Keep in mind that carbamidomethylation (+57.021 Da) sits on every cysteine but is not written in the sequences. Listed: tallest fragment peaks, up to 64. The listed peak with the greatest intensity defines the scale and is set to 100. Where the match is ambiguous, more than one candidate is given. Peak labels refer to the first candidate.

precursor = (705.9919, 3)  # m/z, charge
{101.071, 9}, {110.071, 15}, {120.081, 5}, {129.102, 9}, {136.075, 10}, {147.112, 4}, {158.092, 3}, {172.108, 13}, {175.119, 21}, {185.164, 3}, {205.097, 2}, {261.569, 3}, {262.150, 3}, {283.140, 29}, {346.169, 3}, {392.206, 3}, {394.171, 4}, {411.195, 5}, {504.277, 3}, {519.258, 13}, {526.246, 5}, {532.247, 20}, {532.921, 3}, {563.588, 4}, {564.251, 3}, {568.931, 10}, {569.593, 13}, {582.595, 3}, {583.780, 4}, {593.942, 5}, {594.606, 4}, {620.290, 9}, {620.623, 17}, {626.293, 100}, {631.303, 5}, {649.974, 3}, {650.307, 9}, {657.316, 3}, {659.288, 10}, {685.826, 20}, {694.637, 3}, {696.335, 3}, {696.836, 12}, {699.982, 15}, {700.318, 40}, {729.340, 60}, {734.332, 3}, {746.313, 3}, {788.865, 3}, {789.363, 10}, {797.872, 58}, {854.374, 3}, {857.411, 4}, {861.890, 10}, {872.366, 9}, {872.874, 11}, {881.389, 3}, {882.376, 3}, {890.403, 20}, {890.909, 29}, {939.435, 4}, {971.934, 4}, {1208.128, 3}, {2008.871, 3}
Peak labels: y1+ +R 175.119; y9++ 519.258; y10++ +E 583.780; y11++ +F 657.316; y12++ +G 685.826; y13++ +S 729.340; y14++ +H 797.872; y15++ +Q 861.890; y16++ +G 890.403; y17+++ +P 626.293; y18+++ +A 649.974; b5+ 394.171; b7+ +QH 659.288; b8+ +S 746.313; b17++ 872.366; y1-NH3+ 158.092; y8-NH3+ 857.411; y14-H2O++ 788.865; y14-NH3++ 789.363; b14-H2O++ 734.332; precursor-H2O+++ 699.982; precursor-NH3+++ 700.318; internal GF 205.097; internal PGQ 283.140; internal PGQHSG 564.251; Q immonium 101.071; H immonium 110.071; F immonium 120.081; Y immonium 136.075; b17++ iso1 872.874; y16++ iso1 890.909
Suggested sequence: (pyro)-QGAPGQHSGFEYSRSGNPTR (0.99)
Formula: C89H130N30O31; Monoisotopic mass: 2114.9518 Da; Precursor error: +1.0 ppm; Protein: Cystathionine gamma-lyase (CTH, P32929)

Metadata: organism=Homo sapiens. Experimental condition: method: Q Exactive, LC-MS/MS. The protease used was trypsin. Fragmentation was done with HCD.